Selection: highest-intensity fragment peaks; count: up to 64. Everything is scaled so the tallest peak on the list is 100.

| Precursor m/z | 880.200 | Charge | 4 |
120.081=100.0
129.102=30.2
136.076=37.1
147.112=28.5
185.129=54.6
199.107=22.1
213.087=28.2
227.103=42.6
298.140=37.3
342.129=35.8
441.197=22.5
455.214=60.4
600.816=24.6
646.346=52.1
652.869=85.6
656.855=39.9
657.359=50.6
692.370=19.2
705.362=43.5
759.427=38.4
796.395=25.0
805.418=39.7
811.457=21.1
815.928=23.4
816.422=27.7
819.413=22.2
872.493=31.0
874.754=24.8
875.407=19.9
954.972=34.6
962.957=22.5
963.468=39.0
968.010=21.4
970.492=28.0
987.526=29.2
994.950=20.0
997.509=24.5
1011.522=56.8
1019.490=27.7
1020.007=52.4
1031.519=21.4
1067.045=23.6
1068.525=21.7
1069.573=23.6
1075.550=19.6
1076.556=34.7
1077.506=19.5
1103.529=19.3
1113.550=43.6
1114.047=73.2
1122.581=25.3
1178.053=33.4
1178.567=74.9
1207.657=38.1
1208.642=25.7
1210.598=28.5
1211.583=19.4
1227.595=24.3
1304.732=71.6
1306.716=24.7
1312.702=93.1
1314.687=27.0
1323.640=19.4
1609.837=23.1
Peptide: KAEKDELVGVMIFSTMEPEAPDLDLIEIEQK (0.90)
PTMs: none
Chemical formula: C155H253N35O53S2
Protein's organism: Mus musculus
Order taken from the database: K1-V10, F13-E17, P18-E19, P21-L23, E27-Q30
Matched peaks: 120.081 immonium F, 1312.702 y11, 646.346 y5, 657.359 b12^2, 656.855 y11^2, 805.418 y14^2, 759.427 y6, 298.140 int PEA, 954.972 b17^2, 872.493 y7, 129.102 y1-18, 987.526 y8, 147.112 y1, 970.492 y8-17, 816.422 b15-17^2, 600.816 b11^2, 1069.573 b10, 815.928 b15-18^2, 1609.837 y14, 441.197 int PDLD, 1323.640 b24^2, 1103.529 b20^2, 692.370 y12^2

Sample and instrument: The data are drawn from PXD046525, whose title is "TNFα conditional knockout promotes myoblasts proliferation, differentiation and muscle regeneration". The sample material stems from Mus musculus. Experimental condition: material: primary myoblasts; genotype: floxed control (Tnf flox); time: 2 days differentiation; extract: nuclear protein fraction. The protein sample was treated with trypsin for digestion. Fragmentation was carried out by HCD, with Orbitrap Exploris 480 as the instrument.